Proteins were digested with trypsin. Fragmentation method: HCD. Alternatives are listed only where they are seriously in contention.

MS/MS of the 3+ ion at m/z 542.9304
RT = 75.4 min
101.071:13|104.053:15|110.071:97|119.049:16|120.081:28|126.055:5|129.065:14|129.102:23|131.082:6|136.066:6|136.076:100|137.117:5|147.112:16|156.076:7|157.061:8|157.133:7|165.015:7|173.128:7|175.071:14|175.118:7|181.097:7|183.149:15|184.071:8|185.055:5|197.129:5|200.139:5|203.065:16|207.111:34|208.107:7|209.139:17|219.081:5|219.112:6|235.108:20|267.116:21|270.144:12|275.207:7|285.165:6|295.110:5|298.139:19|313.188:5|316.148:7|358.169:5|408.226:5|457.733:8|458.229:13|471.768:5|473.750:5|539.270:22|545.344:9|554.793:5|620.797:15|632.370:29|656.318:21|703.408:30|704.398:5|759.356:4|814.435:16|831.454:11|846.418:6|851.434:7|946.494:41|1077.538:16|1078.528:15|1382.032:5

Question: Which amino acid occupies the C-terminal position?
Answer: Lysine, symbol K.

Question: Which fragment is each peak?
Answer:
147.112 y1 +K
275.207 y2 +K
545.344 y5 +GNV
632.370 y6 +S
703.408 y7 +A
831.454 y8 +Q
946.494 y9 +D
473.750 y9++
1077.538 y10 +M
539.270 y10++
620.797 y11++ +Y
656.318 y12++ +A
203.065 b2 +N[+0.9840]S
316.148 b3 +I
129.102 y1-H2O
814.435 y8-NH3
185.055 b2-H2O
298.139 b3-H2O
175.071 a2
207.111 AY-CO internal
235.108 AY internal
267.116 YM-CO internal
295.110 YM internal
358.169 SGNV internal
101.071 immonium Q
104.053 immonium M
136.076 immonium Y

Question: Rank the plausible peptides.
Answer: N[+0.9840]SIAYMDQASGNVKK
Confidence in the match: near certain, 99%

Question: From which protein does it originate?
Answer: Collagen alpha-1(III) chain (COL3A1, P02461), residues 1374 to 1388.